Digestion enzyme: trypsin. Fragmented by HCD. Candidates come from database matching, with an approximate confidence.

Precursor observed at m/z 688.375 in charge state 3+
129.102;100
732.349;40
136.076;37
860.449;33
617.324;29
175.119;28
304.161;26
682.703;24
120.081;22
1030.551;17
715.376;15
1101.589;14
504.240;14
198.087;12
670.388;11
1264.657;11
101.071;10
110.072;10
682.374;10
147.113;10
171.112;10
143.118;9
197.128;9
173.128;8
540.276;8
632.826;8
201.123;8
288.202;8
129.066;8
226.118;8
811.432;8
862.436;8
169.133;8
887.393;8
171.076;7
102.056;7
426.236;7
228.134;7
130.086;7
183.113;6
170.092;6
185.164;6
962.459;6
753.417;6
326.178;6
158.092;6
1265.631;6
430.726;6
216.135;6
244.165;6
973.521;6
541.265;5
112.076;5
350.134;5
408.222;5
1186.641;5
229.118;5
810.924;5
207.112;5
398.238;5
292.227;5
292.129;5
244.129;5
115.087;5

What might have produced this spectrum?
QSKVDKLYAGLKDLAEER
Probability: 0.99
Next best: nothing close

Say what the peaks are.
175.119 y1, 304.161 y2, 504.240 y4, 617.324 y5, 732.349 y6, 860.449 y7, 430.726 y7++, 973.521 y8, 1030.551 y9, 1101.589 y10, 1264.657 y11, 632.826 y11++, 753.417 y13++, 810.924 y14++, 158.092 y1-NH3, 198.087 b2-H2O, 326.178 b3-H2O, 426.236 b4-NH3, 540.276 b5-H2O, 541.265 b5-NH3, 1186.641 b11-NH3, 101.071 a1, 682.374 parent-H2O+++, 682.703 parent-NH3+++, 129.066 int(AG), 143.118 int(GL-CO), 171.112 int(GL), 201.123 int(DL-CO), 216.135 int(SK), 229.118 int(DL), 244.129 int(DK), 292.129 int(YAG), 102.056 immonium E, 136.076 immonium Y, 811.432 y14++ iso1

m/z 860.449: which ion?
The ion y7 gives the peak at m/z 860.449; it corresponds to the last 7 residues (KDLAEER), charge 1+.